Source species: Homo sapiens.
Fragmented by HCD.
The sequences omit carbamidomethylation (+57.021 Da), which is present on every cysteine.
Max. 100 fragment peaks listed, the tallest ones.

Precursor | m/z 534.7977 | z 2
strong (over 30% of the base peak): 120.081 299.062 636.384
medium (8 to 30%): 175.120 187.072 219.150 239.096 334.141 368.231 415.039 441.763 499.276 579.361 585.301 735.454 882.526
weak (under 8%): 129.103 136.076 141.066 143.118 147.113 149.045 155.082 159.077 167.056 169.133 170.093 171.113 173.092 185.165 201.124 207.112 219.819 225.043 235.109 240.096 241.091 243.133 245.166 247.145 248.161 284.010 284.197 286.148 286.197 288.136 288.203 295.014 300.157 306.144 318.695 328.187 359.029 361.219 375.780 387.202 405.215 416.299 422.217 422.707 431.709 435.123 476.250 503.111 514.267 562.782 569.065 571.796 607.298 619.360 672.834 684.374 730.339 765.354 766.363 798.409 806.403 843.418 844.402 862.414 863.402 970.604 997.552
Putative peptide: ADFVGYKLR
Posterior probability: 99%
Modified residues: none
Theoretical neutral mass: 1067.5764 Da
Intensity explained: 59%
Cleavages seen: 8 of 8
From protein: Bcl-2-like protein 2 (BCL2L2, Q92843)
Taxon: Homo sapiens
Fragment annotation:
175.12: y1
288.20: y2
416.30: y3
579.36: y4
636.38: y5
318.70: y5++
735.45: y6
368.23: y6++
882.53: y7
441.76: y7++
997.55: y8
499.28: y8++
187.07: b2
334.14: b3
619.36: y5-NH3
159.08: a2
306.14: a3
219.15: internal FV-CO
247.15: internal FV
120.08: imm. F
136.08: imm. Y